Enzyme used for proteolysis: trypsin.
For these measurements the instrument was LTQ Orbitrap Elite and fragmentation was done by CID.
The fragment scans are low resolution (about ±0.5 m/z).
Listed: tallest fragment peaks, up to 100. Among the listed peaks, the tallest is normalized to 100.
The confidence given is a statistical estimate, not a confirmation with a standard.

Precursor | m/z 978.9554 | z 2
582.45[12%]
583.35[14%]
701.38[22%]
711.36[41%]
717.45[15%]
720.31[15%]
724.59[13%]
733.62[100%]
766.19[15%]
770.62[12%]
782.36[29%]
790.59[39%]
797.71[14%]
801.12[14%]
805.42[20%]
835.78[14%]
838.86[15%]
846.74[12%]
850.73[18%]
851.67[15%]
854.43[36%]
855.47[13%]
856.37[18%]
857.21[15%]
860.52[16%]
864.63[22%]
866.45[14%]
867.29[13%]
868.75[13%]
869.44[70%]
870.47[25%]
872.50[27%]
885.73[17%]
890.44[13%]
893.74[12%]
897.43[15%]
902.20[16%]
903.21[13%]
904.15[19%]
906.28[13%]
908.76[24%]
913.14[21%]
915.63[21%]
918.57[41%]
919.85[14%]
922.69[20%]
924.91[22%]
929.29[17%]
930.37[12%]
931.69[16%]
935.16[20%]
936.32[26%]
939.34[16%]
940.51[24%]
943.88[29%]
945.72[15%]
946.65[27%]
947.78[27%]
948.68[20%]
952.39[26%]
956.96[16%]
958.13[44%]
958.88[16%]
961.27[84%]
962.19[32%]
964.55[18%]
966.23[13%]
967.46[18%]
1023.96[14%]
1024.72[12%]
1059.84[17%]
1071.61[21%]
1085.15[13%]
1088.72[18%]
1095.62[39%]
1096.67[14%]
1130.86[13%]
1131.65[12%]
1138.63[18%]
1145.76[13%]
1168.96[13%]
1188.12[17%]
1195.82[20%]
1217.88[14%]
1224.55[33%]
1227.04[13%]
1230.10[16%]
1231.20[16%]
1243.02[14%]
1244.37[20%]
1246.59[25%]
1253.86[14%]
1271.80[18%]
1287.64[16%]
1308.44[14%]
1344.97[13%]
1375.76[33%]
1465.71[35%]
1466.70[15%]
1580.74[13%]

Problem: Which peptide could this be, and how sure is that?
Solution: DYVNPGSEILSAEM(ox)M(ox)LR (firm, 99%)

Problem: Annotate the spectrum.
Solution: {"y4": 582.45, "y5": 711.36, "y13^2": 733.62, "y6": 782.36, "y14^2": 790.59, "y7": 869.44, "y7 13C": 870.47, "y9": 1095.62, "y9 13C": 1096.67, "y10": 1224.55, "b12": 1246.59, "b13": 1375.76, "y13": 1465.71, "y13 13C": 1466.70}

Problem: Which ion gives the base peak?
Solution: m/z 733.62 is y13^2: the last 13 residues (PGSEILSAEMMLR), charge 2+.